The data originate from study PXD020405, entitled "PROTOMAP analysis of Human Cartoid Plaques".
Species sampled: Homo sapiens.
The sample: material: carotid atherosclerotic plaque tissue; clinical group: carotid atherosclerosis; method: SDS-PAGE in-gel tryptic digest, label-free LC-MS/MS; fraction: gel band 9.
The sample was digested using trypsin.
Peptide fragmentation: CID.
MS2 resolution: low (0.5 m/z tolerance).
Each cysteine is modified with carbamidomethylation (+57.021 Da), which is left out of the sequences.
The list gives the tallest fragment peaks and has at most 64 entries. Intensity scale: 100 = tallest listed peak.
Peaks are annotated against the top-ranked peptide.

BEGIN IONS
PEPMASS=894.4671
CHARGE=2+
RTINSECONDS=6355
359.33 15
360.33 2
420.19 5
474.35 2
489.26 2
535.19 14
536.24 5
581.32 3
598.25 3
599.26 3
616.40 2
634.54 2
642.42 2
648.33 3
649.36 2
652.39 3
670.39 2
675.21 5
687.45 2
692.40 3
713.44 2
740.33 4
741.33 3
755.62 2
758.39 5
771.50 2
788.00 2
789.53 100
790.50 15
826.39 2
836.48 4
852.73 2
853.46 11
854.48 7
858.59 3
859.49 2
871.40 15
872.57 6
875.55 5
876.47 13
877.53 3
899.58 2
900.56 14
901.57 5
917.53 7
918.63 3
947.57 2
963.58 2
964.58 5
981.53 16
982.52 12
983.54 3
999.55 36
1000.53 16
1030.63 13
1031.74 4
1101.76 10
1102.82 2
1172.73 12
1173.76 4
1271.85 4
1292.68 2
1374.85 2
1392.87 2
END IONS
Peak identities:
ion	m/z
a5	489.26
b6-H2O	598.25
b7-NH3	670.39
b7	687.45
y6	692.40
b8-H2O	740.33
b8	758.39
y7-H2O	771.50
y7	789.53
y7 iso1	790.50
b9-H2O	853.46
b9	871.40
b9 iso1	872.57
y8-NH3	900.56
y8-NH3 iso1	901.57
y8	917.53
y8 iso1	918.63
b10-H2O	981.53
b10	999.55
b10 iso1	1000.53
y9	1030.63
y9 iso1	1031.74
y10	1101.76
y10 iso1	1102.82
y11	1172.73
y11 iso1	1173.76
y12	1271.85
b13	1292.68
Top candidate: GTDNEVAALQPPVVQLH (prob. 0.99)
Mods: none
Chemical formula: C78H126N22O26
Calculated mass: 1786.9214 Da
Share of listed intensity explained: 69%
Backbone bonds with an ion: 8 of 16
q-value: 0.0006
From protein: Collagen alpha-1(XVIII) chain (COL18A1, P39060)
Precursor neutral mass: 1786.920 Da
Specificity: one end was not made by the enzyme